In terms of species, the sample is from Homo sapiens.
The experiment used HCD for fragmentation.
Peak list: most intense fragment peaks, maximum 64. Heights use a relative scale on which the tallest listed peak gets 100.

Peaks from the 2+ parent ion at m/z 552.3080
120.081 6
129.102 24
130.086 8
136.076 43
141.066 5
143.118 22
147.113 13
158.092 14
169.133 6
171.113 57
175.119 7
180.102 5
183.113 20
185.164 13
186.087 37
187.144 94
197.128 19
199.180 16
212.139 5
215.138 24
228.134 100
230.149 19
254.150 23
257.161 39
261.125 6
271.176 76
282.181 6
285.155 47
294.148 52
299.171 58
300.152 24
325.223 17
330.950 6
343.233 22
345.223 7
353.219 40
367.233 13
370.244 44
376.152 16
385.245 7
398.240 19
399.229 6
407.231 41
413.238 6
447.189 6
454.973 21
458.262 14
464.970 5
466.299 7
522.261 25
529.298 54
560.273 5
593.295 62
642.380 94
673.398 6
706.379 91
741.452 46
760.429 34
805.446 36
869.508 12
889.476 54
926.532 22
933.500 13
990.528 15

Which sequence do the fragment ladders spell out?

At charge 2+, a precursor m/z of 552.3080 gives a neutral mass of 1102.601 Da.

y ions read from the C-terminal end; the starting point is water plus a proton (19.018):
y1 147.113: +128.095 = K
y2 294.148: +147.035 = M(+15.99)
y3 407.231: +113.083 = L/I
y4 522.261: +115.030 = D
y5 593.295: +71.034 = A
y6 706.379: +113.084 = L/I
y7 805.446: +99.067 = V
y ion 933.500: +128.054 = a gap consistent with Q, or A + G
y ion 990.528: +57.028 = G
Beyond the last y ion, up to the whole peptide (MH+): 113.08 = L/I

b ladder, starting at 1.007 for a proton, read from the N-terminus:
b2 171.113: +170.106 = a gap consistent with A + V, or G + L/I
b3 228.134: +57.021 = G
b4 299.171: +71.037 = A
b5 398.240: +99.069 = V

The peptide assignment is LGGAVLADIM[Oxidation]K, for which the calculated mass is 1102.606 Da. These steps cannot tell L from I.

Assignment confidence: 99%
Fragment matches: 147.11 is y1, 294.15 is y2, 407.23 is y3, 522.26 is y4, 593.30 is y5, 706.38 is y6, 805.45 is y7, 933.50 is y9, 990.53 is y10, 171.11 is b2, 228.13 is b3, 299.17 is b4, 398.24 is b5, 129.10 is y1-18, 130.09 is y1-17, 230.15 is y2-64, 343.23 is y3-64, 458.26 is y4-64, 529.30 is y5-64, 642.38 is y6-64, 741.45 is y7-64, 869.51 is y9-64, 926.53 is y10-64, 143.12 is a2, 271.18 is a4, 370.24 is a5, 186.09 is internal GGA, 285.16 is internal GGAV, 376.15 is internal DIM[Oxidation], 413.24 is internal LADI, 447.19 is internal ADIM[Oxidation]